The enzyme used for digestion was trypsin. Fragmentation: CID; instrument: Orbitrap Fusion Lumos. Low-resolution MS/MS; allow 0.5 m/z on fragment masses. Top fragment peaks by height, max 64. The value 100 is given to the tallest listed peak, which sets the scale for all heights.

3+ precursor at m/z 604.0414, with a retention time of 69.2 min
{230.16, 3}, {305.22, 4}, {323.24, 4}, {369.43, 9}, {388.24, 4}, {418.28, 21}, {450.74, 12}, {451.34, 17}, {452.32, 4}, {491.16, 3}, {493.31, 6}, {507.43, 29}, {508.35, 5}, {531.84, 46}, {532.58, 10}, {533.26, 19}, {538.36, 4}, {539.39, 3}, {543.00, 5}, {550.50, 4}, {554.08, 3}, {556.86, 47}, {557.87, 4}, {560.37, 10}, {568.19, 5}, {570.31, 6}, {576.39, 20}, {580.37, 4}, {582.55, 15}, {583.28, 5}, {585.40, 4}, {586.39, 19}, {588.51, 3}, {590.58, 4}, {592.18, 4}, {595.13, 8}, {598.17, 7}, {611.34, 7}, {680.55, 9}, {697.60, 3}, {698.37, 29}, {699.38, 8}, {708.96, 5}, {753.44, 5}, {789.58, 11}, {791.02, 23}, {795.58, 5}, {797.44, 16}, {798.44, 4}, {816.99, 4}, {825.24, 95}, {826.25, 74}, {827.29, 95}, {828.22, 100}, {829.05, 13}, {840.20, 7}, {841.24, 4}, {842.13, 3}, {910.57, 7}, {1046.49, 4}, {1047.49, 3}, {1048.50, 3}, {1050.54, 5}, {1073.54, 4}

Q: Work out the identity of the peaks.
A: 451.34 is y1; 611.34 is y2; 698.37 is y3; 797.44 is y4; 910.57 is y5; 1073.54 is y6; 369.43 is b1 2+; 450.74 is b2 2+; 507.43 is b3 2+; 556.86 is b4 2+; 680.55 is b6 2+; 452.32 is y1 iso1; 699.38 is y3 iso1; 798.44 is y4 iso1

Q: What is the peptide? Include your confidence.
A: [TMTpro]-K[TMTpro]YLVSC[Carbamidomethyl]K[TMTpro] (secure, 99%)

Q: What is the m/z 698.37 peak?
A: m/z 698.37, ion y3, the last 3 residues (SCK), charge 1+.